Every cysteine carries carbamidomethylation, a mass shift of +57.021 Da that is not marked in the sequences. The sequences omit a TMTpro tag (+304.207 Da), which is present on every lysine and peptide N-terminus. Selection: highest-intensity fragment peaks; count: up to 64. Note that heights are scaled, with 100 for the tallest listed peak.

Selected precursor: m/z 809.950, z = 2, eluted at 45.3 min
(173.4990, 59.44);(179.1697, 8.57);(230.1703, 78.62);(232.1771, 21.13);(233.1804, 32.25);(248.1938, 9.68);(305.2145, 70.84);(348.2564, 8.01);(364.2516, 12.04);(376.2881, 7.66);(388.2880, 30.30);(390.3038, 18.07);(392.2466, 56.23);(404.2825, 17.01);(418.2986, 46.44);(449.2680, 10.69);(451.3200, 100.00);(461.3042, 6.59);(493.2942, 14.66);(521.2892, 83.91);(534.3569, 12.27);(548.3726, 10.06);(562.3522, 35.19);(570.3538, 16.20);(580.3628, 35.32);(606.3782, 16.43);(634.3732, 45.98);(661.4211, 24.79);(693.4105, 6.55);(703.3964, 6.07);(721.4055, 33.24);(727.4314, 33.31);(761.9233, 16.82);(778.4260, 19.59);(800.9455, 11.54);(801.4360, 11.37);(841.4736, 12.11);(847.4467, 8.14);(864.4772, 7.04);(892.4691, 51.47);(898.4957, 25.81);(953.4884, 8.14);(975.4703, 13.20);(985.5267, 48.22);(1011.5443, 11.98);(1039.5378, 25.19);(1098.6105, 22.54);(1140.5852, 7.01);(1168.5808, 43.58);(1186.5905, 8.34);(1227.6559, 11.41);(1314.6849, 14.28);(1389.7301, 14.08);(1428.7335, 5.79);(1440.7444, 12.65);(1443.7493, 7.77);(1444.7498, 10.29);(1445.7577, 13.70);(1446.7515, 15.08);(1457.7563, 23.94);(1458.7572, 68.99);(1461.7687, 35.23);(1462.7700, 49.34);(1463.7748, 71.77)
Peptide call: SELSGNFEK (very high, 99%)
PTMs: only the fixed ones
Elemental formula: C59[13C]14H117N13[15N]4O23
Theoretical neutral mass: 1617.8859 Da
Explained intensity: 51%
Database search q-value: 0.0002
Residues whose order the peaks leave open: none
Explained peaks: 305.21 intact tag, 364.25 a1, 392.25 b1, 451.32 y1, 493.29 a2, 521.29 b2, 562.35 y2-18, 580.36 y2, 606.38 a3, 634.37 b3, 693.41 a4, 703.40 b4-18, 721.41 b4, 727.43 y3, 778.43 b5, 800.95 p-18^2+, 801.44 p-17^2+, 841.47 y4, 864.48 a6, 892.47 b6, 898.50 y5, 985.53 y6, 1011.54 a7, 1039.54 b7, 1098.61 y7, 1140.59 a8, 1168.58 b8, 1227.66 y8

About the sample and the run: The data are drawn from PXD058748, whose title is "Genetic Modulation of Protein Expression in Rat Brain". Organism: Rattus norvegicus. Conditions of this sample: material: whole brain. The proteins underwent trypsin digestion. Instrument used: Orbitrap Fusion. Fragmentation used: HCD.